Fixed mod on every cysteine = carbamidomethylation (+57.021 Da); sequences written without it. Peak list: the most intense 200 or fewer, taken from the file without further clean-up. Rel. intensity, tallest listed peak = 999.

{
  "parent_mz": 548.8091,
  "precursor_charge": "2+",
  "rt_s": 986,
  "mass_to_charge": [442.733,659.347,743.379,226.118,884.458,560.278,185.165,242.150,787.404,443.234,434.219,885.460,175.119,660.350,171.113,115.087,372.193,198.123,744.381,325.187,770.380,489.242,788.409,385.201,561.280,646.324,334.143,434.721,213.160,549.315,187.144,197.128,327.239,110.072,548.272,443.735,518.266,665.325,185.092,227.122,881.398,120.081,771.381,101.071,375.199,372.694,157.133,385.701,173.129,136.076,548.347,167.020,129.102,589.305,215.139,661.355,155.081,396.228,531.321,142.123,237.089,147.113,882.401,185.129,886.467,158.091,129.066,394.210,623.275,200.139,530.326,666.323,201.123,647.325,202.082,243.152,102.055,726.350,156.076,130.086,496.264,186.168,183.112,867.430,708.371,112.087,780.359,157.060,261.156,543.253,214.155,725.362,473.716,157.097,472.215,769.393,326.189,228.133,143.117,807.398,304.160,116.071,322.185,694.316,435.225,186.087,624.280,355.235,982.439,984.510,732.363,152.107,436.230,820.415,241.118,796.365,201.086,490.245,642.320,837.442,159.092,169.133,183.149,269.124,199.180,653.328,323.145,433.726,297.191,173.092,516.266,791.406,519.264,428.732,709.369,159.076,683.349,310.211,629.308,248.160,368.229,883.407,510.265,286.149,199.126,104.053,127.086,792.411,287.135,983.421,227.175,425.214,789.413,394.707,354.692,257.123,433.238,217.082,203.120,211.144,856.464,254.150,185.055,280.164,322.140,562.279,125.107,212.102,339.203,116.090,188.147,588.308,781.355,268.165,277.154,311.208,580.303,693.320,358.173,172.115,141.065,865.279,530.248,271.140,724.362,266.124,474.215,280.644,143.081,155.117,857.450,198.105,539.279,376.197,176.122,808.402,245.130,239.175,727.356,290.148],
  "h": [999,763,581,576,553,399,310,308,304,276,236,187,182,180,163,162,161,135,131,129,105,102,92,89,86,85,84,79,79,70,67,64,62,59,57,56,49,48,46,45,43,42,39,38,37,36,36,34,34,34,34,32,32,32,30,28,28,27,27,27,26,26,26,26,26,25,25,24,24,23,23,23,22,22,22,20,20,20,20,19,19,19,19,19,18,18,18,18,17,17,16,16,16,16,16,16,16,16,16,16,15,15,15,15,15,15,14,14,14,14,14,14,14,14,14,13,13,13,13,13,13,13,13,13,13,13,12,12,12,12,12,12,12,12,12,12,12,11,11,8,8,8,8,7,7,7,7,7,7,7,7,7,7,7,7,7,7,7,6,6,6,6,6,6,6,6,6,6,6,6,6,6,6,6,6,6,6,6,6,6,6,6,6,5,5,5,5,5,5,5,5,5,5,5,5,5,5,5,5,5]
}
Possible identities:
1. LVPQVANAER | 99%
Elemental formula: C47H81N15O15
Monoisotopic mass: 1095.6037 Da
Intensity explained: 65%
Cleavages seen: 8 of 9
Protein match: Maleylacetoacetate isomerase (GSTZ1, O43708)
Observed mass: 1095.604 Da
Order taken from the database: L1-V2
Interpreted peaks:
175.119	y1
304.160	y2
375.199	y3
489.242	y4
560.278	y5
280.644	y5^2+
659.347	y6
787.404	y7
394.210	y7^2+
884.458	y8
442.733	y8^2+
213.160	b2
310.211	b3
158.091	y1-NH3
286.149	y2-H2O
287.135	y2-NH3
358.173	y3-NH3
472.215	y4-NH3
543.253	y5-NH3
642.320	y6-NH3
769.393	y7-H2O
770.380	y7-NH3
385.201	y7-H2O^2+
867.430	y8-NH3
433.726	y8-H2O^2+
434.219	y8-NH3^2+
185.165	a2
143.117	internal-VA-CO
169.133	internal-VP-CO
171.113	internal-VA
173.092	internal-AE-CO
186.087	internal-AN
197.128	internal-VP
198.123	internal-PQ-CO
200.139	internal-QV-CO
201.086	internal-AE
226.118	internal-PQ
228.133	internal-QV
257.123	internal-ANA
325.187	internal-VPQ
510.265	internal-PQVAN
101.071	imm. Q
102.055	imm. E
112.087	imm. R-NH3
172.115	internal-VA M+1
176.122	y1 M+1
186.168	a2 M+1
199.126	internal-PQ-CO M+1
227.122	internal-PQ M+1
326.189	internal-VPQ M+1
385.701	y7-H2O^2+ M+1
434.721	y8-NH3^2+ M+1
435.225	y8-NH3^2+ M+2
443.234	y8^2+ M+1
443.735	y8^2+ M+2
490.245	y4 M+1
561.280	y5 M+1
562.279	y5 M+2
660.350	y6 M+1
661.355	y6 M+2
771.381	y7-NH3 M+1
788.409	y7 M+1
789.413	y7 M+2
885.460	y8 M+1
886.467	y8 M+2

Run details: Sample species: Homo sapiens. The sample: method: Q Exactive, LC-MS/MS. The fragmentation method was HCD.